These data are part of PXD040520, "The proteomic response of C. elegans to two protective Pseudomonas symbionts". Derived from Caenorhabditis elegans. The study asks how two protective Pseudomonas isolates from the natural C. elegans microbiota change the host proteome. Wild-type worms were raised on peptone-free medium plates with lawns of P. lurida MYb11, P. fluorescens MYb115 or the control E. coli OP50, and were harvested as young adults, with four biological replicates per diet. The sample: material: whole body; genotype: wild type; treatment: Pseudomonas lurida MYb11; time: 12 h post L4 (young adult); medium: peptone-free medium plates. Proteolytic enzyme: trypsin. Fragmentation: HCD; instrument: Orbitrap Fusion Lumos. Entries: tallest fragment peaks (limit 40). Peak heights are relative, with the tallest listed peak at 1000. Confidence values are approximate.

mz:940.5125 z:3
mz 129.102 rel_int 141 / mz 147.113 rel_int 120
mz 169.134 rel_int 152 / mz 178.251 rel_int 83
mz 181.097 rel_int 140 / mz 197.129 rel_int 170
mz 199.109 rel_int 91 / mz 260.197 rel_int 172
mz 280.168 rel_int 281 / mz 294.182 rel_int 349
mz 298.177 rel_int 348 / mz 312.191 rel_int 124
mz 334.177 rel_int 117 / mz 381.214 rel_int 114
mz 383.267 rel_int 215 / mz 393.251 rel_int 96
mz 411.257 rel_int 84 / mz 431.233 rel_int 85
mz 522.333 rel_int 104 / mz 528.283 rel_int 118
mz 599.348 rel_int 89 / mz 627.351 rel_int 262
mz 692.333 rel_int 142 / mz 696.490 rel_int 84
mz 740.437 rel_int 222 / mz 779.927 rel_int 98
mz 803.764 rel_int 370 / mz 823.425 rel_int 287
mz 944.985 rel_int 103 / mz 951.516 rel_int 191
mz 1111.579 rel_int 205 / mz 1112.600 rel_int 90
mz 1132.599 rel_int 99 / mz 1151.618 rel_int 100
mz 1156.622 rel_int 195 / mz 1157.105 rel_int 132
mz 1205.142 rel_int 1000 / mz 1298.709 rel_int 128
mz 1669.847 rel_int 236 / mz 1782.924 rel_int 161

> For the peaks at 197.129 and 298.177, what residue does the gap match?
The two peaks differ by 101.048; this matches threonine (T), residue mass 101.048.

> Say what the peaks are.
147.11 [y1+ +K]; 260.20 [y2+ +L]; 522.33 [y4+ +YV]; 823.43 [y7+ +GED]; 951.52 [y8+ +K]; 1151.62 [y10+ +SL]; 1298.71 [y11+ +F]; 1669.85 [y15+]; 1782.92 [y16+ +I]; 1156.62 [y21++]; 1205.14 [y22++ +P]; 197.13 [b2+ +VP]; 298.18 [b3+ +T]; 411.26 [b4+ +L]; 129.10 [y1-H2O+]; 280.17 [b3-H2O+]; 393.25 [b4-H2O+]; 169.13 [a2+]; 383.27 [a4+]; 181.10 [int(PT-H2O)]; 199.11 [int(PT)]; 294.18 [int(PPV)]; 312.19 [int(PTL)]; 334.18 [int(VSF)]; 381.21 [int(PPVS)]; 431.23 [int(PVSF)]; 528.28 [int(PPVSF)]; 627.35 [int(PPVSFV)]

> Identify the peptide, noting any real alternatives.
VPTLPPVSFVIGGQEFSLKGEDYVLK (near certain, 99%)

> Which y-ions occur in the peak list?
y1, y2, y4, y7, y8, y10, y11, y15, y16, y21 and y22.